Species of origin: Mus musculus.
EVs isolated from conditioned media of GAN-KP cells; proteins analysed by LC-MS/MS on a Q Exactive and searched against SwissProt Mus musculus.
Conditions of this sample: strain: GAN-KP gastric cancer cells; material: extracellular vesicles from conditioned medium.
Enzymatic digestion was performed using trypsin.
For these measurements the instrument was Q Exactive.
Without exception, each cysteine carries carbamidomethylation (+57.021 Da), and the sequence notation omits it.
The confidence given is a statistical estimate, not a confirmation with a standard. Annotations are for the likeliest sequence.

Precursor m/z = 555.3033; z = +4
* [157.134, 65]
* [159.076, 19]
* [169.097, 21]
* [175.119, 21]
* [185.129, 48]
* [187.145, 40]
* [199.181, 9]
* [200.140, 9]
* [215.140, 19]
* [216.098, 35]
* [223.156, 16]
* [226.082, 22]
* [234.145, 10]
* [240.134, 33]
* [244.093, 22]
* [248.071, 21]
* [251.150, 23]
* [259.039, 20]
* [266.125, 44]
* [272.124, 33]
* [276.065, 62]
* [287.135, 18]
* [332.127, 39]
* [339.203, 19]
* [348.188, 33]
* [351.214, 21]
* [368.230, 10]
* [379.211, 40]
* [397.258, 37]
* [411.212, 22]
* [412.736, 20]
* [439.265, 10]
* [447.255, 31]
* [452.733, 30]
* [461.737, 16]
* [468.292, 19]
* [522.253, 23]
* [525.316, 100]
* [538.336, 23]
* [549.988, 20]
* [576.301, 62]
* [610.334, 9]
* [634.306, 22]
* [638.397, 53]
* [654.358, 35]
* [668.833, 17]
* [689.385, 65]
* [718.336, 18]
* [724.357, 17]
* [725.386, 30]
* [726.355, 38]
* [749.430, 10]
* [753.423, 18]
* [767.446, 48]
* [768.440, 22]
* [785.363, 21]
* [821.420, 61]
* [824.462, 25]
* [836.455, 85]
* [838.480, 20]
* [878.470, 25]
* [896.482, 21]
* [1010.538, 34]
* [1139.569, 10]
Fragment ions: [(525.316, "y_5"), (157.134, "a_2"), (638.397, "y_6"), (185.129, "b_2"), (767.446, "b_8"), (266.125, "GAH internal"), (379.211, "IGAH internal"), (397.258, "y_3"), (1010.538, "y_9"), (272.124, "AAE internal"), (240.134, "PAA internal"), (878.470, "y_8-H2O"), (896.482, "y_8"), (838.480, "b_9"), (468.292, "y_4"), (339.203, "PAAV internal"), (287.135, "ASQ internal"), (368.230, "AKPA internal"), (1139.569, "y_10"), (749.430, "b_8-H2O")]
Best match: LASQAKPAAVAAENEEIGAHIK
Match confidence: fairly confident, 90%
PTMs: none
Elemental formula: C96H160N28O32
Backbone bonds with an ion: 10 of 21
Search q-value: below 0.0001
Protein: Talin-1 (Tln1, P26039)
Position in protein: 1896-1917
Protein's organism: Mus musculus
Observed mass: 2217.184 Da
Order taken from the database: L1-A2, S3-A8, V10-A12, H20-K22